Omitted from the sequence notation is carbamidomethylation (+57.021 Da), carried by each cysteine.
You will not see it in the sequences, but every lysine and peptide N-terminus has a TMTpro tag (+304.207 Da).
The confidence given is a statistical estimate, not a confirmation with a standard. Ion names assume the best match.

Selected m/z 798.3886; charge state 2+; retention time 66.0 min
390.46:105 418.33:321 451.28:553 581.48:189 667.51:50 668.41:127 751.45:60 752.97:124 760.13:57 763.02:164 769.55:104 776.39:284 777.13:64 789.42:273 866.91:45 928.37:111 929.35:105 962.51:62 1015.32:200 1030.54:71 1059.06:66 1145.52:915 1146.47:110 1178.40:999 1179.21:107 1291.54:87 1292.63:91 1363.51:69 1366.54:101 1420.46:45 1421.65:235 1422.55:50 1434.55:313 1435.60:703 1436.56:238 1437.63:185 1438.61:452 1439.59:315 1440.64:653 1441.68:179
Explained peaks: 451.28: y(3) +FER; 667.51: y(5) +TD; 928.37: y(7) +TC; 1015.32: y(8) +S; 1178.40: y(9) +Y; 418.33: b(1) +I; 581.48: b(2) +Y; 668.41: b(3) +S; 769.55: b(4) +T; 1030.54: b(6) +CT; 1145.52: b(7) +D; 1292.63: b(8) +F; 1421.65: b(9) +E; 751.45: b(4)-H2O; 390.46: a(1); 789.42: precursor-H2O(2+); 1146.47: b(7) isotope; 1179.21: y(9) isotope; 1422.55: b(9) isotope
Possible identities:
* IYSTCTDFER: 0.99
PTMs: only the fixed ones
Formula: C63[13C]7H107N15[15N]2O23S
Monoisotopic mass: 1594.7622 Da
Error: +0.3 ppm
Cleavages seen: 9 of 9
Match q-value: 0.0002
Protein: Auxilin (Dnajc6, Q80TZ3)
Species: Mus musculus

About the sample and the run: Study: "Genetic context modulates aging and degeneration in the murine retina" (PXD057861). Organism of origin: Mus musculus. Experimental condition: material: retina; mixed conditions: nine mouse strains at 4, 12 and 18 months, both sexes, plus pooled carrier channel. For digestion, trypsin was used. Spectra were acquired by CID fragmentation; the instrument was Orbitrap Eclipse. Fragment tolerance: 0.5 m/z.